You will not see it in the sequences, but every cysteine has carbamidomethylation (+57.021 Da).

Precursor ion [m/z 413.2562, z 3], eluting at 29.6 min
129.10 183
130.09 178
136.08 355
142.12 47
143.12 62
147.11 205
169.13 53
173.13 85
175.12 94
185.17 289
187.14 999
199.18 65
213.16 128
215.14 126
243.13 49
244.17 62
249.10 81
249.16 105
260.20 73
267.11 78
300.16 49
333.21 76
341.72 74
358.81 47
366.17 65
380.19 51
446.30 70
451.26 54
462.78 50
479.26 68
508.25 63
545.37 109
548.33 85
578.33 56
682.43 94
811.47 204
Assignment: TIVIEHVLSVK
Assignment confidence: high
Molecular formula: C57H100N14O16
Calculated mass: 1236.7442 Da
Share of listed intensity explained: 66%
Cleavages seen: 8 of 10
Measured neutral mass: 1236.747 Da
Stretches of unproven order: T1-I2, S9-V10
Peak assignments: 187.14 (a2), 185.17 (internal IV-CO), 147.11 (y1), 811.47 (y7), 129.10 (y1-H2O), 130.09 (y1-NH3), 213.16 (internal IV), 215.14 (b2), 545.37 (y5), 682.43 (y6), 249.10 (internal EH-H2O), 267.11 (internal EH), 333.21 (y3), 341.72 (y6 2+), 446.30 (y4), 380.19 (internal IEH), 462.78 (y8 2+)

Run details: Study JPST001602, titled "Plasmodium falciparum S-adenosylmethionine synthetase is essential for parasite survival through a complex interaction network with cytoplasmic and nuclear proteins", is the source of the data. Sample details: organism: Plasmodium falciparum; strain: NF54; extract: streptavidin pull-down of biotinylated proteins; method: nanoLC-MS/MS Orbitrap Exploris 480 DDA positive mode. The enzyme used for digestion was trypsin. The method of fragmentation was HCD.